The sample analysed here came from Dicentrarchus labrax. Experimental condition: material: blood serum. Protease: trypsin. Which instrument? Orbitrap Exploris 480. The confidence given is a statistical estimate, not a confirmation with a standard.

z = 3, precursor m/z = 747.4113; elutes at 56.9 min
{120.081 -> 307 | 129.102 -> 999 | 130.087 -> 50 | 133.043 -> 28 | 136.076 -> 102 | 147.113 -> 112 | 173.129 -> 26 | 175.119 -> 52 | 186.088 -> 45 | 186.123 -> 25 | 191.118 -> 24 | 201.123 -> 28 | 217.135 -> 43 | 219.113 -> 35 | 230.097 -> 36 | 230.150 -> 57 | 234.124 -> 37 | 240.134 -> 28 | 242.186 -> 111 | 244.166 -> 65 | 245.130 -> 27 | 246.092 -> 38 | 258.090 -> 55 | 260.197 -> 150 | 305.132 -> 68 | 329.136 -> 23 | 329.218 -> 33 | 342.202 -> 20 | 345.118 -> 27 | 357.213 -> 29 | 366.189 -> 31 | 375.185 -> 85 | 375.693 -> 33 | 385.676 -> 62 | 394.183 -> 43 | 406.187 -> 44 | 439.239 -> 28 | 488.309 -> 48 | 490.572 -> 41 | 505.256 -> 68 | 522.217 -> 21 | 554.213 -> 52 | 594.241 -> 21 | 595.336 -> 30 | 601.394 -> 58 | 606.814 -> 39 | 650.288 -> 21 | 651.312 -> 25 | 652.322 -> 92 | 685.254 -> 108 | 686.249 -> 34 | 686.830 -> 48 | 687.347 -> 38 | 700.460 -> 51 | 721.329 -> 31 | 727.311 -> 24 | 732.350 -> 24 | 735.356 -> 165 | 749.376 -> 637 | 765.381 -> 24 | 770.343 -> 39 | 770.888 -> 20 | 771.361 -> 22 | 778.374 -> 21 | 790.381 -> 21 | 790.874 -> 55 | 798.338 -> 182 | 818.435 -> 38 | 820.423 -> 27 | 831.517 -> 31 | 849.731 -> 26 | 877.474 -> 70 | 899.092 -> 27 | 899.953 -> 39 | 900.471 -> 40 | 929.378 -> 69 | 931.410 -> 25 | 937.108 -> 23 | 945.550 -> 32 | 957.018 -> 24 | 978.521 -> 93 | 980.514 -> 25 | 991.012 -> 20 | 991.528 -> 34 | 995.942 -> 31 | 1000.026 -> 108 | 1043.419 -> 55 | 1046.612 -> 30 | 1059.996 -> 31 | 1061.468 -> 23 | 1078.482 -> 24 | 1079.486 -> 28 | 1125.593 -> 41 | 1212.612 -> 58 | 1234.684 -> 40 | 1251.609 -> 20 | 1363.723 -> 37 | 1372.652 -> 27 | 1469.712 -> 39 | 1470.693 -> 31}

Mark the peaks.
  147.113 y1
  260.197 y2
  488.309 y4
  601.394 y5
  700.460 y6
  945.550 y8
  1234.684 y11
  1363.723 y12
  818.435 y15^2
  1000.026 y18^2
  242.186 b2
  329.218 b3
  770.888 b14^2
  820.423 b15^2
  991.012 b18^2
  129.102 y1-H2O
  130.087 y1-NH3
  357.213 y3-H2O
  136.076 Imm-Y

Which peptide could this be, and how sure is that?
LKSLYSGKESTTNMVILDIK
Estimated probability: 0.99